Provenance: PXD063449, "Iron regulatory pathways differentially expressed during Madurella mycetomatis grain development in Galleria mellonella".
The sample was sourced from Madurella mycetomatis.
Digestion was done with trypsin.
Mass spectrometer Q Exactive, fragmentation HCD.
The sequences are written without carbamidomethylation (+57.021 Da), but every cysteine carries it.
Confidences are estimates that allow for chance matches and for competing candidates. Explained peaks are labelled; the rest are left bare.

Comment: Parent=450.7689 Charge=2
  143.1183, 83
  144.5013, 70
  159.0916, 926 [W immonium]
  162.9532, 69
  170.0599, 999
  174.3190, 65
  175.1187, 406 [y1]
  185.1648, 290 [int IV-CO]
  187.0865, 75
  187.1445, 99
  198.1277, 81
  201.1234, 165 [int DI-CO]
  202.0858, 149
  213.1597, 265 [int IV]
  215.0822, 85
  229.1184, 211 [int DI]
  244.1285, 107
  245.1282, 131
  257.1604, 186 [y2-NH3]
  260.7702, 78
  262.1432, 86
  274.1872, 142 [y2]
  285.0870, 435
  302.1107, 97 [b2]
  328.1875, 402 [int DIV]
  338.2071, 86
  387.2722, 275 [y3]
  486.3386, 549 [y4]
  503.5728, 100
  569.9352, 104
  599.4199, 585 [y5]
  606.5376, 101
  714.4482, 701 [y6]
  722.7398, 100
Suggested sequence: WDIVIVR
Estimated probability: 99%
Alternatives: -
Molecular formula: C43H69N11O10 | Monoisotopic mass: 899.5229 Da | Mass error: +0.4 ppm | Cleavages seen: 6 of 6 | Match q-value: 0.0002 | From protein: Eukaryotic translation initiation factor 3 subunit D (MMYC01_209418, A0A175VVV0) | Position in protein: 291-297 | Taxon: Madurella mycetomatis | Measured neutral mass: 899.523 Da | Peptide ends: one end was not made by the enzyme | Residues whose order the peaks leave open: none